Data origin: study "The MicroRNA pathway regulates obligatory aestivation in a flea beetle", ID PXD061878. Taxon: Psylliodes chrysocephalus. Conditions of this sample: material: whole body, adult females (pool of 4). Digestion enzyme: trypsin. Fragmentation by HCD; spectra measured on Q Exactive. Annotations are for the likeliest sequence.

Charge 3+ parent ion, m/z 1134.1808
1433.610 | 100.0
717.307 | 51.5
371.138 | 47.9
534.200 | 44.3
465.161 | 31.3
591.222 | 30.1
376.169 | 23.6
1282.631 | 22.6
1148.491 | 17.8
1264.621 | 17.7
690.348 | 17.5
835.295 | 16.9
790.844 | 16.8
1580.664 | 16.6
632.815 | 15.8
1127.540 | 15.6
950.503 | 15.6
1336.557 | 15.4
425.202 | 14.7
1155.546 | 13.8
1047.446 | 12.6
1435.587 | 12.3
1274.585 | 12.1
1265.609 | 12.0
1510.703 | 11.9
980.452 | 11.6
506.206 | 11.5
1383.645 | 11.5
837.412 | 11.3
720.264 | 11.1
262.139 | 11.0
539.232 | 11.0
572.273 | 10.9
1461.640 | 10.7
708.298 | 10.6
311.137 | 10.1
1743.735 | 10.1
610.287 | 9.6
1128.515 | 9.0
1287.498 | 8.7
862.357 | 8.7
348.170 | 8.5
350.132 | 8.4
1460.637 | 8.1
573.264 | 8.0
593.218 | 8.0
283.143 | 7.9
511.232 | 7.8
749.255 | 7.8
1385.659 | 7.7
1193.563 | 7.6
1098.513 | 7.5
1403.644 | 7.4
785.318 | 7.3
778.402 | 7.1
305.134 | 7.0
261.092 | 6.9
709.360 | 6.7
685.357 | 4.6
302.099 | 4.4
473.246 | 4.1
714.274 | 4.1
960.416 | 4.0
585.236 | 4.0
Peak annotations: 262.139 = y2 +DK, 425.202 = y3 +Y, 572.273 = y4 +F, 685.357 = y5 +L, 960.416 = y7 +C(+57.02)D, 1047.446 = y8 +S, 1148.491 = y9 +T, 1336.557 = y11 +GM, 1433.610 = y12 +P, 717.307 = y12²⁺, 1580.664 = y13 +F, 790.844 = y13²⁺, 1743.735 = y14 +Y, 610.287 = b5, 709.360 = b6 +V, 837.412 = b8 +GA, 950.503 = b9 +I, 1282.631 = b13, 1510.703 = b15 +PM, 708.298 = y12-H2O²⁺, 1264.621 = b13-H2O, 1128.515 = prec-NH3³⁺, 283.143 = int. FY-CO, 311.137 = int. FY, 376.169 = int. PMF, 539.232 = int. PMFY
Hits:
#1 YPYSVVGAISSSAPMFYFPGMTSC(+57.02)DLFYDK 0.99
Elemental formula: C158H222N32O46S3 | Theoretical neutral mass: 3399.5178 Da | Error: +0.8 ppm | Intensity explained: 49% | Source protein: Lysosomal Pro-X carboxypeptidase (PSYICH_LOCUS10000, A0A9P0CWU0) | Protein positions: 182-211 | Protein's organism: Psylliodes chrysocephalus | Measured neutral mass: 3399.521 Da | Order taken from the database: Y1-V5, G7-A8, S10-A13, P14-M15, G20-M21, C24-D25, D29-K30